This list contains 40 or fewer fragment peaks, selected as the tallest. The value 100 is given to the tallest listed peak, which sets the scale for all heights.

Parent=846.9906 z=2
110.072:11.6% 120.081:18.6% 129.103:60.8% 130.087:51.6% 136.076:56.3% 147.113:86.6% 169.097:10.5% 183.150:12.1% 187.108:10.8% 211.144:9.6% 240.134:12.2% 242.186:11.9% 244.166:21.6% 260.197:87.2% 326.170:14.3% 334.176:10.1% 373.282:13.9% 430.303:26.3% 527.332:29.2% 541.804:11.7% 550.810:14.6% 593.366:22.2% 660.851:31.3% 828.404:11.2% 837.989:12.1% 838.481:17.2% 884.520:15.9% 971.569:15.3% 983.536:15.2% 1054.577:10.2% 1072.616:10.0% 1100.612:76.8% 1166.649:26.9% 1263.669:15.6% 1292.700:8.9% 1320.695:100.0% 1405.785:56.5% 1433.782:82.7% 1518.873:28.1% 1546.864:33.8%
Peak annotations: imm. F at 120.081; y1-H2O at 129.103; y1-NH3 at 130.087; imm. Y at 136.076; y1 at 147.113; b2-H2O at 169.097; internal PI-CO at 183.150; b2 at 187.108; internal PI at 211.144; b3-H2O at 240.134; y2-H2O at 242.186; y2 at 260.197; internal YGL at 334.176; y3 at 373.282; y4 at 430.303; b5 at 527.332; b10-H2O 2+ at 541.804; b10 2+ at 550.810; y5 at 593.366; b12 2+ at 660.851; parent-H2O 2+ at 837.989; parent-NH3 2+ at 838.481; b9 at 971.569; a10 at 1072.616; b10 at 1100.612; y10 at 1166.649; b11 at 1263.669; a12 at 1292.700; b12 at 1320.695; a13 at 1405.785; b13 at 1433.782; a14 at 1518.873; b14 at 1546.864
Putative IDs:
* VSALRPIFSEYGLLK - high, 99%
Mods: none; Formula: C80H129N19O21; Calculated monoisotopic mass: 1691.9610 Da; Error: +3.3 ppm; Neutral mass: 1691.967 Da; Residues whose order the peaks leave open: V1-S2, A3-R5, P6-S9

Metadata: The protein sample was treated with trypsin for digestion. Note that the instrument was Q Exactive.